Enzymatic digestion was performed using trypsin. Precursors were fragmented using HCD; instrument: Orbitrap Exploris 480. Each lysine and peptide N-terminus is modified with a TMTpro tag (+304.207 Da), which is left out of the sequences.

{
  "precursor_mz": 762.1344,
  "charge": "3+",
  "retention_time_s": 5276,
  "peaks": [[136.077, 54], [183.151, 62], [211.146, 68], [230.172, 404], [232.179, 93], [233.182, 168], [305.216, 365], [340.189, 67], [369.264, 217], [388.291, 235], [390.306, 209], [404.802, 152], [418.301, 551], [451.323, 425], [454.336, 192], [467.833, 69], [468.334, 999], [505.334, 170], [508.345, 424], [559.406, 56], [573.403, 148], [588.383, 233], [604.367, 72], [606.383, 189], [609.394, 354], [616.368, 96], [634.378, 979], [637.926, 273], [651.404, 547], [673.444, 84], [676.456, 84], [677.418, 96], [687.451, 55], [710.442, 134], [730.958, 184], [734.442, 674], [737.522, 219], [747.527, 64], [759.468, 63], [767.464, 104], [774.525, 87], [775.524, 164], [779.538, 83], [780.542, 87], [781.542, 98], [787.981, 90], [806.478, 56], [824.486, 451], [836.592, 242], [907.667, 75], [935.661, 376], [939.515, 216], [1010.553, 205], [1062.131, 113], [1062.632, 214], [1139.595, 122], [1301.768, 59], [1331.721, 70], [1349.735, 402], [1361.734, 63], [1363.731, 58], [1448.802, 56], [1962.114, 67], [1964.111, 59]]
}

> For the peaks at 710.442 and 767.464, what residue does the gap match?
A gap of 57.022 fits glycine (G), residue mass 57.021.

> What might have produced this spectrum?
KVVPLEADGGTTGK
Conf.: 99%

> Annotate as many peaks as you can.
183.151 = internal PL-CO | 211.146 = internal PL | 305.216 = whole tag | 340.189 = internal PLE | 369.264 = b1²⁺ | 451.323 = y1 | 468.334 = b3²⁺ | 508.345 = y2 | 573.403 = b5²⁺ | 609.394 = y3 | 637.926 = b6²⁺ | 673.444 = b7²⁺ | 710.442 = y4 | 730.958 = b8²⁺ | 737.522 = b1 | 759.468 = b9²⁺ | 767.464 = y5 | 787.981 = b10²⁺ | 806.478 = y6-H2O | 824.486 = y6 | 836.592 = b2 | 907.667 = a3 | 935.661 = b3 | 939.515 = y7 | 1010.553 = y8 | 1139.595 = y9 | 1331.721 = y11-H2O | 1349.735 = y11 | 1448.802 = y12